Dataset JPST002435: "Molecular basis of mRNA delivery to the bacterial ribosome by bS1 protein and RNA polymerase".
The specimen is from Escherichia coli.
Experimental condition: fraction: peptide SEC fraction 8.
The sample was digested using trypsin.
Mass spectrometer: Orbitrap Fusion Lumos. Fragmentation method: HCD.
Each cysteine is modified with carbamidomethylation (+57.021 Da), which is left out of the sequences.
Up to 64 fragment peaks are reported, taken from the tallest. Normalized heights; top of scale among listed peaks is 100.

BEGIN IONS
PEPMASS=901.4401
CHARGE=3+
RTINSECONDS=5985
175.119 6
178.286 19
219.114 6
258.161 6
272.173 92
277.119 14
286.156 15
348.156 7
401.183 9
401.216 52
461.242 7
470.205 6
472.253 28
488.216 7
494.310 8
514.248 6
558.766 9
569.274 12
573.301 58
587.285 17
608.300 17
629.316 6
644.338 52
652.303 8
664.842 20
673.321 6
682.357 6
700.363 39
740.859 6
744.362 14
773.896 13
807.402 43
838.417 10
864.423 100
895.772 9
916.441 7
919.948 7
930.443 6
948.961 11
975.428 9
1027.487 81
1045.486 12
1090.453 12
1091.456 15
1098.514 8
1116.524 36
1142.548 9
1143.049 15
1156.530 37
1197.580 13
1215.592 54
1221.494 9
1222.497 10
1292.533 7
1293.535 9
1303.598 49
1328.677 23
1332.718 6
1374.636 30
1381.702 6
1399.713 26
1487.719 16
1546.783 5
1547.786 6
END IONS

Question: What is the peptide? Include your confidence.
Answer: VWDSVLSEEAVLAFEYGYATAEPR [0.99]

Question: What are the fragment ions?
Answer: 175.12 = y1 | 272.17 = y2 | 401.22 = y3 | 472.25 = y4 | 573.30 = y5 | 644.34 = y6 | 807.40 = y7 | 864.42 = y8 | 1027.49 = y9 | 514.25 = y9++ | 1156.53 = y10 | 1303.60 = y11 | 652.30 = y11++ | 1374.64 = y12 | 1487.72 = y13 | 744.36 = y13++ | 286.16 = b2 | 401.18 = b3 | 488.22 = b4 | 587.29 = b5 | 700.36 = b6 | 916.44 = b8 | 1045.49 = b9 | 1116.52 = b10 | 1215.59 = b11 | 1328.68 = b12 | 1399.71 = b13 | 1546.78 = b14 | 1143.05 = y21-NH3++ | 470.21 = b4-H2O | 569.27 = b5-H2O | 682.36 = b6-H2O | 1098.51 = b10-H2O | 1197.58 = b11-H2O | 1381.70 = b13-H2O | 258.16 = a2 | 895.77 = prec-NH3+++ | 219.11 = int. AF | 277.12 = int. FE | 348.16 = int. AFE | 461.24 = int. LAFE | 1547.79 = b14 13C

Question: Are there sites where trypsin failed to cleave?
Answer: Count: 0.

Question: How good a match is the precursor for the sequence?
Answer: Referenced to the computed m/z of 901.4377, the error is +2.7 ppm.